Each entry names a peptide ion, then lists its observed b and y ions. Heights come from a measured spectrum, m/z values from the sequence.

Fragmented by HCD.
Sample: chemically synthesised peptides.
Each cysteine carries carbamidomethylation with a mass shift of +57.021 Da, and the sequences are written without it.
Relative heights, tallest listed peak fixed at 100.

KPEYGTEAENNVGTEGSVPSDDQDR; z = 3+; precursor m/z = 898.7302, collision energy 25
175.119 2 y1
226.155 2 b2
416.675 24 y7²⁺
418.204 2 y3
466.209 3 y8²⁺
533.231 2 y4
560.251 3 b10²⁺
617.273 8 b11²⁺
653.281 2 y12²⁺
666.807 8 b12²⁺
735.290 4 y6
745.842 3 b14²⁺
805.373 2 b7
810.363 4 b15²⁺
832.343 100 y7
838.874 3 b16²⁺
876.410 4 b8
882.390 3 b17²⁺
931.412 8 y8
931.924 4 b18²⁺
1005.452 6 b9
1018.444 5 y9
1075.465 16 y10
1204.508 6 y11
1233.538 5 b11
1305.555 4 y12
1332.607 11 b12
1362.577 13 y13
1389.628 3 b13
1490.676 2 b14
1862.840 2 b18

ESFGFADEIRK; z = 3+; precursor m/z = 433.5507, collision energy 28
147.113 39 y1
208.653 3 y3²⁺
330.687 8 y5²⁺
366.206 38 y6²⁺
416.298 10 y3
439.740 36 y7²⁺
468.251 100 y8²⁺
541.785 25 y9²⁺
545.341 16 y4
585.301 8 y10²⁺
660.367 37 y5
731.405 56 y6
878.473 7 y7
935.495 10 y8

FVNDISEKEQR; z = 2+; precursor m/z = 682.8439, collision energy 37
175.119 100 y1
776.390 60 y6
889.474 51 y7
933.468 45 b8
1004.501 54 y8
1118.544 67 y9

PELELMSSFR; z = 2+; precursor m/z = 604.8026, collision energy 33
175.119 13 y1
227.103 100 b2
322.187 4 y2
340.187 28 b3
409.219 7 y3
469.229 25 b4
491.755 2 y8²⁺
496.251 27 y4
582.313 6 b5
627.292 45 y5
740.376 56 y6
869.419 58 y7
982.503 85 y8
1111.545 36 y9

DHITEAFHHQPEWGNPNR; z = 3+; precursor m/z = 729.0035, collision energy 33
175.119 17 y1
253.093 100 b2
366.177 25 b3
386.215 6 y3
467.225 4 b4
476.220 2 b8²⁺
485.230 4 y8²⁺
500.258 3 y4
544.749 5 b9²⁺
557.279 10 y5
596.267 4 b5
608.778 7 b10²⁺
617.789 5 y10²⁺
667.305 9 b6
686.319 7 y11²⁺
743.358 13 y6
759.853 3 y12²⁺
814.373 7 b7
859.893 3 y14²⁺
910.417 21 y15²⁺
951.432 7 b8
966.959 15 y16²⁺
969.454 72 y8
1097.512 14 y9
1234.571 10 y10

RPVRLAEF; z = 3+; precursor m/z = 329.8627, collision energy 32
166.086 94 y1
254.161 5 b2
255.169 100 b4²⁺
311.711 33 b5²⁺
347.230 72 b6²⁺
353.230 9 b3
411.751 42 b7²⁺
622.415 8 b5
693.452 3 b6

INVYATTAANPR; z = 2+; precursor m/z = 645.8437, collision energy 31
175.119 2 y1
228.134 100 b2
272.172 9 y2
315.172 1 y6²⁺
327.203 36 b3
365.696 1 y7²⁺
386.215 6 y3
457.252 12 y4
482.746 1 y9²⁺
490.266 2 b4
528.289 15 y5
561.303 2 b5
629.337 22 y6
662.351 1 b6
730.384 43 y7
763.398 1 b7
801.421 55 y8
834.436 1 b8
964.485 57 y9
1019.516 1 b10
1063.553 18 y10
1177.596 3 y11

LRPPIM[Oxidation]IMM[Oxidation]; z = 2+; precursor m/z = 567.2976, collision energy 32
166.053 100 y1
270.192 44 b2
289.195 2 b5²⁺
297.094 60 y2
362.712 77 b6²⁺
410.178 5 y3
419.254 22 b7²⁺
484.775 5 b8²⁺
557.213 2 y4
577.382 26 b5
724.417 61 b6
837.502 53 b7
864.403 33 y7
968.542 37 b8